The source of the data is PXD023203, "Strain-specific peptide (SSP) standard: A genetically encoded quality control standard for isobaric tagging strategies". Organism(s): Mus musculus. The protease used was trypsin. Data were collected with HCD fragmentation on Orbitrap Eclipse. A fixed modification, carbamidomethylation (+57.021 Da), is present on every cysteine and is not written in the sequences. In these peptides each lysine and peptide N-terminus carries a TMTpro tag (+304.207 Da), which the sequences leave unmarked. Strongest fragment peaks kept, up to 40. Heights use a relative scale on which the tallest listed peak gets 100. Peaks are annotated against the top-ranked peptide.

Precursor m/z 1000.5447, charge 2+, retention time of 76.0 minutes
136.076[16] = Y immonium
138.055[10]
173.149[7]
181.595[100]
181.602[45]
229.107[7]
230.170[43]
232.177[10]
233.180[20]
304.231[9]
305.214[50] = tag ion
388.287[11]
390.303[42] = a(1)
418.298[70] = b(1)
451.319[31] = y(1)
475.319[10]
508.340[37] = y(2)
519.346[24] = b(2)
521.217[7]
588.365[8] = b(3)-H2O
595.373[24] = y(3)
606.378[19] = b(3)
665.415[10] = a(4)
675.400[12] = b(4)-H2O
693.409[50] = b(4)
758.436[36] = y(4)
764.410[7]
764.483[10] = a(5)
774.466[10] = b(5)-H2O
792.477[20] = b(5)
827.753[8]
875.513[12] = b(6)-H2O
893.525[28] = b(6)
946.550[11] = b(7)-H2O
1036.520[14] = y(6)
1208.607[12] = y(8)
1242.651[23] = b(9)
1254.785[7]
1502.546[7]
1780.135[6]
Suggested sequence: LTSSVTAYDYSGK
Probability: 99%
Modified residues: only the fixed ones; Formula: C77[13C]14H144N16[15N]4O29; Backbone bonds with an ion: 11 of 12; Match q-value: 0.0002; Protein match: Cytochrome c oxidase subunit 7A2-like, mitochondrial (Cox7a2l, Q61387); Position in protein: 44-56; Protein's organism: Mus musculus